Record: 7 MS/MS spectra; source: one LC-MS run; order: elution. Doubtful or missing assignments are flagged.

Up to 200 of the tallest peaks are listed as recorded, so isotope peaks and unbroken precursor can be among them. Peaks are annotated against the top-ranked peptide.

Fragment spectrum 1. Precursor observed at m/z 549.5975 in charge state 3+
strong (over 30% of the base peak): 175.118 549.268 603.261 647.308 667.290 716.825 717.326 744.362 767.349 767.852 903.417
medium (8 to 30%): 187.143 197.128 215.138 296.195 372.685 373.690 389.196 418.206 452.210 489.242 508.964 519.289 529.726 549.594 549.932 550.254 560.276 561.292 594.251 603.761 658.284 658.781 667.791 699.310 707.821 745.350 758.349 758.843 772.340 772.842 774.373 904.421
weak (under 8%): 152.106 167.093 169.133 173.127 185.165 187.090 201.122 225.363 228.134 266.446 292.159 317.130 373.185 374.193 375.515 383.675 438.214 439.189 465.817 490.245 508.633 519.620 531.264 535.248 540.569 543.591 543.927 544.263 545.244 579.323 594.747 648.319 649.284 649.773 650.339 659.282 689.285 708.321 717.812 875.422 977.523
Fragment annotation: 173.127 (internal TV-CO) | 175.118 (y(1)) | 187.143 (a(2)) | 197.128 (b(2)-H2O) | 201.122 (internal TV) | 215.138 (b(2)) | 228.134 (internal VQ) | 296.195 (b(3)-H2O) | 372.685 (y(7)^2) | 373.185 (y(7)^2 isotope) | 418.206 (y(3)) | 439.189 (y(8)-H2O^2) | 489.242 (y(4)) | 490.245 (y(4) isotope) | 529.726 (y(9)^2) | 543.591 (prec-H2O^3) | 543.927 (prec-H2O^3 isotope) | 544.263 (prec-H2O^3 2nd isotope) | 549.594 (prec^3) | 549.932 (prec^3 isotope) | 560.276 (y(5)) | 594.251 (y(10)-H2O^2) | 603.261 (y(10)^2) | 603.761 (y(10)^2 isotope) | 647.308 (y(6)) | 658.284 (y(11)-H2O^2) | 658.781 (y(11)-NH3^2) | 659.282 (y(11)-NH3^2 isotope) | 667.290 (y(11)^2) | 667.791 (y(11)^2 isotope) | 707.821 (y(12)-H2O^2) | 708.321 (y(12)-H2O^2 isotope) | 716.825 (y(12)^2) | 717.326 (y(12)^2 isotope) | 744.362 (y(7)) | 758.349 (y(13)-H2O^2) | 767.349 (y(13)^2) | 767.852 (y(13)^2 isotope) | 875.422 (a(7)) | 903.417 (b(7)) | 904.421 (b(7) isotope)
Sequences that fit:
1. LTVQFYEPSAAQDR with a sodium ion in place of a proton (+21.982 Da) (unlocalised) (confidence 0.90)

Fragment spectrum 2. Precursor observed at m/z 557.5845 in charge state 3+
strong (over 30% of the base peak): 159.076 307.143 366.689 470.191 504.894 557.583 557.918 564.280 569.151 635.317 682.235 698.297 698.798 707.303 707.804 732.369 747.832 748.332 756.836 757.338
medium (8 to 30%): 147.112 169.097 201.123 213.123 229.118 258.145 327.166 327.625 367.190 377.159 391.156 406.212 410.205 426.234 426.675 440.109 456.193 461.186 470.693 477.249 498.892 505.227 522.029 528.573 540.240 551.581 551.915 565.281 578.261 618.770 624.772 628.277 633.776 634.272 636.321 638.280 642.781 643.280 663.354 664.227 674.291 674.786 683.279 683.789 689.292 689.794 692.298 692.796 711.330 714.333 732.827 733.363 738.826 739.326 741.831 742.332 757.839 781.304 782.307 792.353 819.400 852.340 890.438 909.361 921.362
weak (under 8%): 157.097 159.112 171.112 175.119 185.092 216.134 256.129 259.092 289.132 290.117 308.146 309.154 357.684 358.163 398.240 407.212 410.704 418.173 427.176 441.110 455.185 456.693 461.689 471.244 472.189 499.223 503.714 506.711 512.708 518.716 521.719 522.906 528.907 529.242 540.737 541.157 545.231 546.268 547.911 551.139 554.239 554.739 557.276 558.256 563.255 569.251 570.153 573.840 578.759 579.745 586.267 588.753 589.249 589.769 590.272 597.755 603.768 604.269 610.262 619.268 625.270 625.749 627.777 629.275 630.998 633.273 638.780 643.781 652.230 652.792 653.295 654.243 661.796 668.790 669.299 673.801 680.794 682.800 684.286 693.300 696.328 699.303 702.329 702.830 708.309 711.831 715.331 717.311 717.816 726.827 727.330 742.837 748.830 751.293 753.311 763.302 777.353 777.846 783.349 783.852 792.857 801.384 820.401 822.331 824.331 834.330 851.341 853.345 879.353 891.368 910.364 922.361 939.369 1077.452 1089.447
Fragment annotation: none
Sequences that fit: unidentified

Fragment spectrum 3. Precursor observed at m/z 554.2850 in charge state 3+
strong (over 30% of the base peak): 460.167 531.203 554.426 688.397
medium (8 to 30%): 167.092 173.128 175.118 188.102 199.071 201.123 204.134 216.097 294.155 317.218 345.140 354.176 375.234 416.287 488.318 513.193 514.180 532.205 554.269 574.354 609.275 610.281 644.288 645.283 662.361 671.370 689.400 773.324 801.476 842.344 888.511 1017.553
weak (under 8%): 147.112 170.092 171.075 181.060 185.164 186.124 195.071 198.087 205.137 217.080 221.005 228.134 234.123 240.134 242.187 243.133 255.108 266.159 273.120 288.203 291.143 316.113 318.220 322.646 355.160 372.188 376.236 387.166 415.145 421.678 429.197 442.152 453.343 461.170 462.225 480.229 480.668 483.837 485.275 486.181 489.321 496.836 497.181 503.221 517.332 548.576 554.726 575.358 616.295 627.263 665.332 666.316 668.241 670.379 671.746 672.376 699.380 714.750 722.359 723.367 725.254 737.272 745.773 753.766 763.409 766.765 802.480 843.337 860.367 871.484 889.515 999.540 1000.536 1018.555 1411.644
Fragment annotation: 147.112 (y(1)) | 173.128 (internal SL-CO) | 186.124 (y(2)-H2O) | 188.102 (a(2)) | 198.087 (b(2)-H2O) | 199.071 (internal ES-H2O) | 201.123 (internal SL) | 204.134 (y(2)) | 205.137 (y(2) isotope) | 216.097 (b(2)) | 217.080 (internal ES) | 228.134 (internal LN) | 243.133 (internal IE) | 255.108 (internal NGT-H2O) | 273.120 (internal NGT) | 316.113 (internal AED) | 317.218 (y(3)) | 318.220 (y(3) isotope) | 345.140 (b(3)) | 372.188 (internal SLNG) | 416.287 (y(4)) | 429.197 (internal EDAI) | 442.152 (b(4)-H2O) | 460.167 (b(4)) | 461.170 (b(4) isotope) | 513.193 (b(5)-H2O) | 517.332 (y(5)) | 531.203 (b(5)) | 532.205 (b(5) isotope) | 574.354 (y(6)) | 575.358 (y(6) isotope) | 616.295 (a(6)) | 644.288 (b(6)) | 671.370 (y(7)-NH3) | 672.376 (y(7)-NH3 isotope) | 688.397 (y(7)) | 689.400 (y(7) isotope) | 773.324 (b(7)) | 801.476 (y(8)) | 802.480 (y(8) isotope) | 842.344 (b(8)-H2O) | 860.367 (b(8)) | 871.484 (y(9)-NH3) | 888.511 (y(9)) | 889.515 (y(9) isotope) | 999.540 (y(10)-H2O) | 1000.536 (y(10)-H2O isotope) | 1017.553 (y(10)) | 1018.555 (y(10) isotope)
Sequences that fit:
1. [Carbamidomethyl]-SAEDAIESLNGTVIGK (confidence 0.70)
2. something else (confidence 0.30)

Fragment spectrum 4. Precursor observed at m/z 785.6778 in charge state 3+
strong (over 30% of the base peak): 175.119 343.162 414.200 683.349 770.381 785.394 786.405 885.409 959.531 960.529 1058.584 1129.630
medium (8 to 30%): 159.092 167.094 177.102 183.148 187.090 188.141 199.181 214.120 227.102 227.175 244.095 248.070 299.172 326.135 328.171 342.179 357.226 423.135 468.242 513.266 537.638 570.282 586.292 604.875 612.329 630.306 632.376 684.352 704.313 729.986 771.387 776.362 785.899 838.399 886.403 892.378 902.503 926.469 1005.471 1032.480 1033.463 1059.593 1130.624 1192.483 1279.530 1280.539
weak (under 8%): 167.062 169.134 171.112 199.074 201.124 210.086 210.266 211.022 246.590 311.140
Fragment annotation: 175.119 (y(1)) | 199.181 (a(2)) | 227.175 (b(2)) | 342.179 (y(6)^2) | 423.135 (internal C[Carbamidomethyl]FD) | 586.292 (y(5)) | 683.349 (y(6)) | 684.352 (y(6) isotope) | 770.381 (y(7)) | 771.387 (y(7) isotope) | 885.409 (y(8)) | 892.378 (b(8)) | 1005.471 (b(9)) | 1032.480 (y(9)) | 1192.483 (y(10)) | 1279.530 (y(11)) | 1280.539 (y(11) isotope)
Sequences that fit:
1. LISDC[Carbamidomethyl]SSEIASC[Carbamidomethyl]FDSPSD[Dehydrated]NLR (confidence 0.60)
2. LISDC[Carbamidomethyl]SSEIASC[Carbamidomethyl]FDSPS[Dehydrated]DNLR (confidence 0.25)
Same sequence; the site is what is uncertain.

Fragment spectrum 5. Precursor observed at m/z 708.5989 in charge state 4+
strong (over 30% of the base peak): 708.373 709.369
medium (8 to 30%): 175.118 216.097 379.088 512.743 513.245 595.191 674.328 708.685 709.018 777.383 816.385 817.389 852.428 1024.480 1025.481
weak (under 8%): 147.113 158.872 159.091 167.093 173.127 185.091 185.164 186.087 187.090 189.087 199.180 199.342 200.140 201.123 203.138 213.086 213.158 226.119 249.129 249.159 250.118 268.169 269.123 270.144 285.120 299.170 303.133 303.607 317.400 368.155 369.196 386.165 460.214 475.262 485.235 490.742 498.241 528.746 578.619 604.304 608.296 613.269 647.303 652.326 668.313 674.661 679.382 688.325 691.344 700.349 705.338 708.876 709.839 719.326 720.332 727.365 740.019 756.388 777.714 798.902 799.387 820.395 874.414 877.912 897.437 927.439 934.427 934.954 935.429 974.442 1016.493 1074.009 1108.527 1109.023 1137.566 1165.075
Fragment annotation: 175.118 (y(1)) | 216.097 (b(2)) | 285.120 (b(3)-H2O) | 299.170 (internal LAN) | 303.133 (b(3)) | 369.196 (y(2)) | 386.165 (b(4)-H2O) | 485.235 (b(5)-H2O) | 498.241 (y(3)) | 512.743 (y(9)^2) | 513.245 (y(9)^2 isotope) | 613.269 (y(4)) | 877.912 (y(15)^2) | 1016.493 (b(19)-NH3^2) | 1024.480 (y(9)) | 1025.481 (y(9) isotope) | 1108.527 (y(19)^2) | 1109.023 (y(19)^2 isotope) | 1137.566 (y(10)) | 1165.075 (y(20)^2)
Sequences that fit:
1. TNSTVLANYIEDHHVLPGSGIDEH[Carbamidomethyl]R (confidence 0.70)
2. something else (confidence 0.30)

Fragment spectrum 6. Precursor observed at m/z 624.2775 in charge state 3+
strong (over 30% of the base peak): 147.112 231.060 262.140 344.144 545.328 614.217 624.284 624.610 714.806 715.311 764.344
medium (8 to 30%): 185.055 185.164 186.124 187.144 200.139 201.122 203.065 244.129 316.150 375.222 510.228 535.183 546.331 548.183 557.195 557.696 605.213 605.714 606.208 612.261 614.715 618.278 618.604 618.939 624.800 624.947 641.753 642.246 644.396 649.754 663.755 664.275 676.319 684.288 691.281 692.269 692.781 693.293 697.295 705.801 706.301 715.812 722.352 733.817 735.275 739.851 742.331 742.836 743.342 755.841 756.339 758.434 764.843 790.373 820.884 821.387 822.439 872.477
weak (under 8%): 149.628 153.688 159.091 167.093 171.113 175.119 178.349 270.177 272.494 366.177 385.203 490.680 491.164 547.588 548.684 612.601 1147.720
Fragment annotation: 147.112 (y(1)) | 171.113 (internal GL) | 201.122 (internal VT) | 203.065 (a(2)) | 231.060 (b(2)) | 244.129 (y(2)-H2O) | 262.140 (y(2)) | 316.150 (a(3)) | 344.144 (b(3)) | 375.222 (y(3)) | 545.328 (y(5)) | 546.331 (y(5) isotope) | 547.588 (y(14)^3) | 618.278 (prec-H2O^3) | 618.604 (prec-NH3^3) | 618.939 (prec-NH3^3 isotope) | 644.396 (y(6)) | 664.275 (y(11)^2) | 705.801 (y(12)-H2O^2) | 706.301 (y(12)-H2O^2 isotope) | 714.806 (y(12)^2) | 715.311 (y(12)^2 isotope) | 715.812 (y(12)^2 2nd isotope) | 758.434 (y(7)) | 764.344 (y(13)^2) | 764.843 (y(13)^2 isotope) | 820.884 (y(14)^2) | 821.387 (y(14)^2 isotope) | 872.477 (y(8))
Sequences that fit:
1. DDLVTLC[Carbamidomethyl]ENNVGLLDK with an iron(III) ion in place of three protons (+52.911 Da) (unlocalised) (confidence 0.90)

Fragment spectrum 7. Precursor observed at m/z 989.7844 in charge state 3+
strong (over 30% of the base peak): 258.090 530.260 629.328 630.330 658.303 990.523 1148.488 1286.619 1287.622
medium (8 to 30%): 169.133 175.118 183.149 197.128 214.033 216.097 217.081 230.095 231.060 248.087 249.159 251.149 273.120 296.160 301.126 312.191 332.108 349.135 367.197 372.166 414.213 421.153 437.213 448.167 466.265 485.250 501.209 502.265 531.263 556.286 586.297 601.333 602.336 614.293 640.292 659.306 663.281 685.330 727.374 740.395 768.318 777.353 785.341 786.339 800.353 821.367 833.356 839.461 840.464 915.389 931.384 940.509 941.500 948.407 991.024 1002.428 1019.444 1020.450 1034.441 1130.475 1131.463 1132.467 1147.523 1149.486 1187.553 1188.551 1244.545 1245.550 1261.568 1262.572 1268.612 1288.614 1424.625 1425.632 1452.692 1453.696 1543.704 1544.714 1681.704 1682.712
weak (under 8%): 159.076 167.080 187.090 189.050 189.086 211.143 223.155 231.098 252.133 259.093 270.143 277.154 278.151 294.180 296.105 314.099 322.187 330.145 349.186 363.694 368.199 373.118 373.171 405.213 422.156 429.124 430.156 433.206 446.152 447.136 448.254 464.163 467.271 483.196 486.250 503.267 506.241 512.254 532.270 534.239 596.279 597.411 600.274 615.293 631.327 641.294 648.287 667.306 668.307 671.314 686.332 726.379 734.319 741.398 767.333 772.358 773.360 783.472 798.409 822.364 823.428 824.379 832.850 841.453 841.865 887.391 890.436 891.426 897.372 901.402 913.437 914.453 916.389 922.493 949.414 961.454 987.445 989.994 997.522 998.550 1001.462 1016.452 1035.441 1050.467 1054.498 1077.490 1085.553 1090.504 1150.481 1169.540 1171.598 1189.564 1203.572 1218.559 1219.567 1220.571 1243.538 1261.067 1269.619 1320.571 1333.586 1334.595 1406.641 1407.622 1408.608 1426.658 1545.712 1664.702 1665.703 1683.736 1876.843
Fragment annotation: 159.076 (internal TG) | 169.133 (a(2)) | 183.149 (internal PL-CO) | 189.086 (internal DT-CO) | 197.128 (b(2)) | 211.143 (internal PL) | 216.097 (internal TN) | 217.081 (internal DT) | 223.155 (internal HL-CO) | 230.095 (internal PC[Carbamidomethyl]-CO) | 231.060 (y(2)-NH3) | 231.098 (internal PC[Carbamidomethyl]-CO isotope) | 248.087 (y(2)) | 249.159 (internal YI-CO) | 251.149 (internal HL) | 252.133 (internal PTA-H2O) | 258.090 (internal PC[Carbamidomethyl]) | 259.093 (internal PC[Carbamidomethyl] isotope) | 270.143 (internal PTA) | 277.154 (internal YI) | 278.151 (internal PPT-H2O) | 294.180 (b(3)) | 296.160 (internal PPT) | 301.126 (internal YH) | 312.191 (internal PLT) | 322.187 (internal HLA) | 332.108 (y(3)-NH3) | 349.135 (y(3)) | 367.197 (internal PPTA) | 368.199 (internal PPTA isotope) | 372.166 (internal AYH) | 373.118 (internal DPC[Carbamidomethyl]) | 373.171 (internal AYH isotope) | 414.213 (internal YHL) | 421.153 (internal PC[Carbamidomethyl]Y) | 422.156 (internal PC[Carbamidomethyl]Y isotope) | 433.206 (internal PTAY) | 437.213 (internal HLAD) | 446.152 (y(4)-H2O) | 447.136 (y(4)-NH3) | 448.254 (b(5)-H2O) | 464.163 (y(4)) | 466.265 (b(5)) | 467.271 (b(5) isotope) | 485.250 (internal AYHL) | 486.250 (internal AYHL isotope) | 501.209 (internal EAYH) | 530.260 (internal PPTAY) | 531.263 (internal PPTAY isotope) | 532.270 (internal PPTAY 2nd isotope) | 534.239 (internal PC[Carbamidomethyl]YI) | 601.333 (a(6)) | 602.336 (a(6) isotope) | 629.328 (b(6)) | 630.330 (b(6) isotope) | 648.287 (y(6)) | 663.281 (internal PC[Carbamidomethyl]YIE) | 726.379 (b(7)) | 734.319 (internal PC[Carbamidomethyl]YIEA) | 767.333 (y(7)-H2O) | 768.318 (y(7)-NH3) | 785.341 (y(7)) | 786.339 (y(7) isotope) | 832.850 (y(14)-NH3^2) | 833.356 (y(14)-NH3^2 isotope) | 839.461 (b(8)) | 840.464 (b(8) isotope) | 922.493 (b(9)-H2O) | 931.384 (y(8)-NH3) | 940.509 (b(9)) | 948.407 (y(8)) | 949.414 (y(8) isotope) | 997.522 (b(10)) | 1019.444 (y(9)) | 1020.450 (y(9) isotope) | 1130.475 (y(10)-H2O) | 1131.463 (y(10)-NH3) | 1132.467 (y(10)-NH3 isotope) | 1148.488 (y(10)) | 1149.486 (y(10) isotope) | 1150.481 (y(10) 2nd isotope) | 1171.598 (b(12)) | 1244.545 (y(11)-NH3) | 1245.550 (y(11)-NH3 isotope) | 1261.568 (y(11)) | 1262.572 (y(11) isotope) | 1268.612 (b(13)-H2O) | 1269.619 (b(13)-H2O isotope) | 1286.619 (b(13)) | 1287.622 (b(13) isotope) | 1424.625 (y(12)) | 1425.632 (y(12) isotope) | 1543.704 (b(15)) | 1544.714 (b(15) isotope) | 1545.712 (b(15) 2nd isotope) | 1664.702 (y(14)-NH3) | 1665.703 (y(14)-NH3 isotope) | 1681.704 (y(14)) | 1682.712 (y(14) isotope)
Sequences that fit:
1. VPPTAYPLTGSSDPC[Carbamidomethyl]YIEAYHLADTND (confidence 0.98)
Mass error: +1.1 ppm | Matched intensity: 61% | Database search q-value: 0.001 | Peptide ends: one end was not made by the enzyme

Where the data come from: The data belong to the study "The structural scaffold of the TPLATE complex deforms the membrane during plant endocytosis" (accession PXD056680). The origin of the sample is Arabidopsis thaliana. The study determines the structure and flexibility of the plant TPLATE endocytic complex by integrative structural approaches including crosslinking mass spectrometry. Purified TPLATE complex crosslinked with DSSO in solution, reduced, alkylated, Trypsin/LysC digested; nanoLC on 50 cm μPAC C18 column, Orbitrap Fusion Lumos data-dependent acquisition with stepped HCD. Peptides were produced with trypsin as the protease.